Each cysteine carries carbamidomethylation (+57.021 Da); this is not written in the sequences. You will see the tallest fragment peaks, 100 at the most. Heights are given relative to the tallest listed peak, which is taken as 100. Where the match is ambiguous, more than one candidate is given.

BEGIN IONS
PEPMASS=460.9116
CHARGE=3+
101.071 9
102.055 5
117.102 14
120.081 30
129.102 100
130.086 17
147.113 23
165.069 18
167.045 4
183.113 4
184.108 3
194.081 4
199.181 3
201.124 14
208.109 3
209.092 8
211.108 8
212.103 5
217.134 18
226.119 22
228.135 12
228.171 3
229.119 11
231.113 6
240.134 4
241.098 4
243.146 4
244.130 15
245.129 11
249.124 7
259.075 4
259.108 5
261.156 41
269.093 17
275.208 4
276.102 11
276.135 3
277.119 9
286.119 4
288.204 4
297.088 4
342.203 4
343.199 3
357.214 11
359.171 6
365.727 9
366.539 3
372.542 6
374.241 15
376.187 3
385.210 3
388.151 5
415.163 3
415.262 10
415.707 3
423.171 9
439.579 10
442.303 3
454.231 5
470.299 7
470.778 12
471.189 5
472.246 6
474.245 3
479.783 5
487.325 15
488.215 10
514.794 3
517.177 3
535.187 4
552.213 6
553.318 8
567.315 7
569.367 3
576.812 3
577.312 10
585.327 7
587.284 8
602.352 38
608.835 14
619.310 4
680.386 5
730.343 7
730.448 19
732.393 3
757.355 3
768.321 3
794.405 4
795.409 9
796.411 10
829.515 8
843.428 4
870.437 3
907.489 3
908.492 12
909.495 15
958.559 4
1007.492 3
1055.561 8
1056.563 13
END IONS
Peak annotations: {"147.113": "y1 +K", "261.156": "y2 +N", "374.241": "y3 +I", "487.325": "y4 +L", "602.352": "y5 +D", "730.448": "y6 +K", "365.727": "y6^2+", "829.515": "y7 +V", "415.262": "y7^2+", "958.559": "y8 +E", "479.783": "y8^2+", "553.318": "y9^2+ +F", "276.102": "b2 +M[+15.9949]Q", "423.171": "b3 +F", "552.213": "b4 +E", "1007.492": "b8", "129.102": "y1-18", "130.086": "y1-17", "243.146": "y2-18", "244.130": "y2-17", "357.214": "y3-17", "470.299": "y4-17", "585.327": "y5-17", "470.778": "y8-18^2+", "608.835": "y10-17^2+", "212.103": "b2-64", "259.075": "b2-17", "359.171": "b3-64", "488.215": "b4-64", "535.187": "b4-17", "587.284": "b5-64", "1056.563": "b9-64", "439.579": "prec-64^3+", "342.203": "internal DLI", "343.199": "internal VKD", "376.187": "internal FEV", "472.246": "internal EVKD", "101.071": "imm(Q)", "102.055": "imm(E)", "120.081": "imm(F)"}
Best match: M[+15.9949]QFEVKDLINK [99%]
Molecular formula: C61H101N15O19S | Calculated mass: 1379.7119 Da | Explained intensity: 58% | Backbone bonds with an ion: 9 of 10 | Order not shown by the fragments: M1-Q2

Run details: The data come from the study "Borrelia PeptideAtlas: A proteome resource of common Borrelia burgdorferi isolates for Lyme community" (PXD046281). Sample: Borreliella burgdorferi. Experimental condition: run type: fraction series; strain: B31-5A4; extract: total proteome, high pH reversed-phase fractionation; fraction: fraction 6.